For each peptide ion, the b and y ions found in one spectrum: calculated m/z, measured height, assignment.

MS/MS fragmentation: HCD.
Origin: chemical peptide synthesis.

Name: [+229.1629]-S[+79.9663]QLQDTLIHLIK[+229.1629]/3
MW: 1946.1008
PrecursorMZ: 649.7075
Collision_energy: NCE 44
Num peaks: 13
370.2550 130 y4²⁺
376.2757 849 y1
397.1686 90 b1
489.3598 999 y2
525.2272 60 b2
602.4438 679 y3
638.3112 250 b3
739.5027 300 y4
766.3698 90 b4
852.5869 60 y5
881.3967 140 b5
982.4444 40 b6
1095.5284 40 b7

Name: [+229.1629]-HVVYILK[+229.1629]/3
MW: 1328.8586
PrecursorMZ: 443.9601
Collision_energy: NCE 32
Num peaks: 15
184.1182 20 b1²⁺
233.6524 100 b2²⁺
245.1835 20 y2²⁺
283.1866 160 b3²⁺
364.7183 100 b4²⁺
367.2291 420 b1
376.2757 599 y1
466.2975 599 b2
489.3598 999 y2
565.3660 659 b3
602.4438 300 y3
728.4293 380 b4
765.5072 260 y4
841.5134 50 b5
864.5756 10 y5

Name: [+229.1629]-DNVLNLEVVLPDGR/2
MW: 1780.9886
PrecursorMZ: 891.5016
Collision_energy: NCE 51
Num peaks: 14
175.1190 320 y1
232.1404 999 y2
345.1971 769 b1
347.1674 20 y3
444.2201 70 y4
459.2401 809 b2
557.3042 80 y5
558.3085 539 b3
656.3726 20 y6
671.3926 270 b4
755.4410 20 y7
785.4355 400 b5
898.5195 70 b6
1027.5621 50 b7

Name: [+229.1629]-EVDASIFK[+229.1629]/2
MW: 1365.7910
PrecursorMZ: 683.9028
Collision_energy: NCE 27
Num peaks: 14
359.2128 390 b1
376.2757 509 y1
458.2812 260 b2
523.3442 310 y2
573.3082 999 b3
636.4282 130 y3
644.3453 150 b4
723.4603 210 y4
731.3773 160 b5
794.4974 709 y5
844.4614 190 b6
909.5243 190 y6
991.5298 140 b7
1008.5927 210 y7

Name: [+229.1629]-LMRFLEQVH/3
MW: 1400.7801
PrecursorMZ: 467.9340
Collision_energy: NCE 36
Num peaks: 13
156.0768 999 y1
255.1452 60 y2
315.7016 80 b3²⁺
343.2543 70 b1
389.2358 20 b4²⁺
445.7778 70 b5²⁺
474.2948 30 b2
510.2991 529 b6²⁺
512.2463 20 y4
574.3284 889 b7²⁺
623.8626 120 b8²⁺
1019.5909 70 b6
1147.6495 70 b7

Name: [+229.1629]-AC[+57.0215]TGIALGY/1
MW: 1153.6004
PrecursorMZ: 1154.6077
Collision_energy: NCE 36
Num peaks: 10
182.0812 10 y1
239.1026 10 y2
301.2073 250 b1
461.2380 260 b2
562.2856 230 b3
619.3071 999 b4
732.3912 669 b5
803.4283 490 b6
916.5123 90 b7
973.5338 30 b8

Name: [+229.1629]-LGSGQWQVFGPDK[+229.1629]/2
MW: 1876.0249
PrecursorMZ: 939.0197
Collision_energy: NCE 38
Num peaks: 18
343.2543 310 b1
376.2757 999 y1
400.2757 160 b2
487.3078 110 b3
491.3027 20 y2
544.3292 110 b4
588.3555 210 y3
645.3769 410 y4
672.3878 270 b5
792.4453 270 y5
858.4671 130 b6
891.5137 100 y6
986.5257 280 b7
1019.5723 40 y7
1085.5941 130 b8
1205.6516 30 y8
1232.6625 50 b9
1289.6840 20 b10

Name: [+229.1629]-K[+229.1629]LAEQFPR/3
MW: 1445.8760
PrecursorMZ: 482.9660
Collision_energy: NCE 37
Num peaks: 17
175.1190 200 y1
272.1717 140 y2
294.2177 230 b1²⁺
350.7597 150 b2²⁺
386.2783 230 b3²⁺
419.2401 60 y3
450.7996 579 b4²⁺
514.8289 999 b5²⁺
547.2987 230 y4
587.4281 20 b1
588.3631 290 b6²⁺
676.3413 110 y5
747.3784 180 y6
771.5493 10 b3
860.4625 210 y7
900.5919 60 b4
1028.6505 40 b5

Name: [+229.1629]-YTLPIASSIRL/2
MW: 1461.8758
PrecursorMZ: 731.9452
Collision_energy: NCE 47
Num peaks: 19
132.1019 20 y1
288.2030 180 y2
393.2336 699 b1
401.2871 60 y3
488.3191 40 y4
494.2812 779 b2
575.3511 40 y5
607.3653 999 b3
646.3882 90 y6
666.3979 20 b10²⁺
704.4180 50 b4
759.4723 20 y7
817.5021 130 b5
856.5251 210 y8
888.5392 50 b6
969.6091 30 y9
975.5712 20 b7
1062.6033 10 b8
1070.6569 40 y10

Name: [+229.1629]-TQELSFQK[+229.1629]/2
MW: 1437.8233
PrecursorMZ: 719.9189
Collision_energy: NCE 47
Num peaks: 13
331.2179 739 b1
376.2757 569 y1
459.2765 549 b2
504.3343 260 y2
588.3190 999 b3
651.4027 160 y3
701.4031 280 b4
738.4348 160 y4
788.4351 230 b5
851.5188 70 y5
935.5035 40 b6
980.5614 20 y6
1063.5621 20 b7

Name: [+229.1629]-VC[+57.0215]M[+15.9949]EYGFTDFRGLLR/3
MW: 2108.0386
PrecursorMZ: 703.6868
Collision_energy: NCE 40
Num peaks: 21
175.1190 420 y1
288.2030 30 y2
307.7085 20 y5²⁺
329.2386 180 b1
381.2427 999 y6²⁺
401.2871 20 y3
438.7561 40 y7²⁺
458.3085 200 y4
489.2693 160 b2
562.8142 10 y9²⁺
591.3250 30 y10²⁺
636.3047 30 b3
672.8566 110 y11²⁺
737.3779 50 y12²⁺
761.4781 80 y6
765.3473 60 b4
876.5050 10 y7
928.4106 10 b5
977.5527 20 y8
985.4321 20 b6
1181.6426 10 y10